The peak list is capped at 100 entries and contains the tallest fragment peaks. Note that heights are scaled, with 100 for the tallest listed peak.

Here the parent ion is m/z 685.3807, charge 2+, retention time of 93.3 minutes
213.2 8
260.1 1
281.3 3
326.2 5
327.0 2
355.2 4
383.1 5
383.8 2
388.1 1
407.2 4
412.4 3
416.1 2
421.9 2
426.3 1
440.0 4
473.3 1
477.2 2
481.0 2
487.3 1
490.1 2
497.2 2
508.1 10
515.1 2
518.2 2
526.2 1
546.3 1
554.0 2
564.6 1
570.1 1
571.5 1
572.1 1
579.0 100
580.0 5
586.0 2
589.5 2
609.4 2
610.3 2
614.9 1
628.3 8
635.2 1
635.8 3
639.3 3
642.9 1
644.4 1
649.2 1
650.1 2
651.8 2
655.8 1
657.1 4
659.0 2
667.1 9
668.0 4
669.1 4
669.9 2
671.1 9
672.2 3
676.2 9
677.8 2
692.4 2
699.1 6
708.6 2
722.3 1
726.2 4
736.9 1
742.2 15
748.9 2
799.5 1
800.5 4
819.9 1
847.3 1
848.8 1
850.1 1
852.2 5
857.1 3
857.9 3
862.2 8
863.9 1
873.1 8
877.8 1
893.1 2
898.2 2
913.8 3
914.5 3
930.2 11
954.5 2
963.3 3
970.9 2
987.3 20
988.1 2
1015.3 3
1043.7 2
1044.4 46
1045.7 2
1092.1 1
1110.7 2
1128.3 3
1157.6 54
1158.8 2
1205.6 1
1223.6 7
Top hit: VIIGGGMAYTFLK
ID confidence: 0.99
PTMs: none | Molecular formula: C65H104N14O16S | Error: -0.5 ppm | Backbone bonds with an ion: 10 of 12 | Neutral mass: 1368.747 Da | Order taken from the database: G6-M7, F11-L12
Labelled peaks: 407.2: y3 | 508.1: y4 | 671.1: y5 | 742.2: y6 | 930.2: y8 | 987.3: y9 | 1044.4: y10 | 1157.6: y11 | 579.0: y11 2+ | 635.8: y12 2+ | 213.2: b2 | 326.2: b3 | 383.1: b4 | 440.0: b5 | 628.3: b7 | 699.1: b8 | 862.2: b9 | 963.3: b10 | 1223.6: b12 | 355.2: a4 | 676.2: parent-H2O 2+ | 672.2: y5 isotope

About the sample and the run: Digestion was done with trypsin. MS instrument: Orbitrap Fusion Lumos | fragmentation: CID. MS2 resolution: low (0.5 m/z tolerance).